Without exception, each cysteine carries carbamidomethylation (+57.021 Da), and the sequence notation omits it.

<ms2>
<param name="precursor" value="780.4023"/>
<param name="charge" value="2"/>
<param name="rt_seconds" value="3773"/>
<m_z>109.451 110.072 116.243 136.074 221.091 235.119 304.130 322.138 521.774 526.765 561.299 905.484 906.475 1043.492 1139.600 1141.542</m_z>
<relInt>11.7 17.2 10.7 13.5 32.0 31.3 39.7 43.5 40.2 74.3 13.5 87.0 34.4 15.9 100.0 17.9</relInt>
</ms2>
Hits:
#1 YGTVPHGGFGIGIER [highly likely]
Modifications: none | Formula: C71H106N20O20 | Monoisotopic mass: 1558.7892 Da | Error: +0.5 ppm | Matched intensity: 72% | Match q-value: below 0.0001 | Protein: Asparagine--tRNA ligase (asnS, Q04JK7) | Precursor neutral mass: 1558.790 Da
Annotated peaks: H immonium at 110.072, Y immonium at 136.074, b2 at 221.091, int. PH at 235.119, b3-H2O at 304.130, b3 at 322.138, y10++ at 521.774, y11-H2O++ at 561.299, y9 at 905.484, y11 at 1139.600

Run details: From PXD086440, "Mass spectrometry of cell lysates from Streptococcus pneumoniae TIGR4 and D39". The study covers Streptococcus pneumoniae TIGR4 and Streptococcus pneumoniae D39. The protease here was trypsin. Run on Q Exactive HF.